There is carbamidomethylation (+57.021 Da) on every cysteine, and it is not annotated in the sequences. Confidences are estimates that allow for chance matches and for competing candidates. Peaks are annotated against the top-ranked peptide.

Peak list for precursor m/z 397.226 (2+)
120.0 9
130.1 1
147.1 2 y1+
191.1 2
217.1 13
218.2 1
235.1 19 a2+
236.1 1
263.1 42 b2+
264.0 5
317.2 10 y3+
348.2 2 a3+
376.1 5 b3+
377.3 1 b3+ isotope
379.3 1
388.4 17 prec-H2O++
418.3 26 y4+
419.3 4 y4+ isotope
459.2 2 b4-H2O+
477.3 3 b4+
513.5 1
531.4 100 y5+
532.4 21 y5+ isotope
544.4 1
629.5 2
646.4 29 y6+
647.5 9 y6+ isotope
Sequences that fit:
1. FDITGLK (prob. 0.99)
Mods: none
Elemental formula: C37H60N8O11
Share of listed intensity explained: 88%
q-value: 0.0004
Taxon: Bacillus subtilis
Precursor neutral mass: 792.437 Da

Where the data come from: The origin of the sample is Bacillus subtilis subsp. subtilis str. 168. Sample conditions: strain: 168 trp+; material: cells (intracellular proteins); extract: Lys-C digest; method: LTQ Orbitrap Elite, CID. Fragmented by CID. The fragment scans are low resolution (about ±0.5 m/z).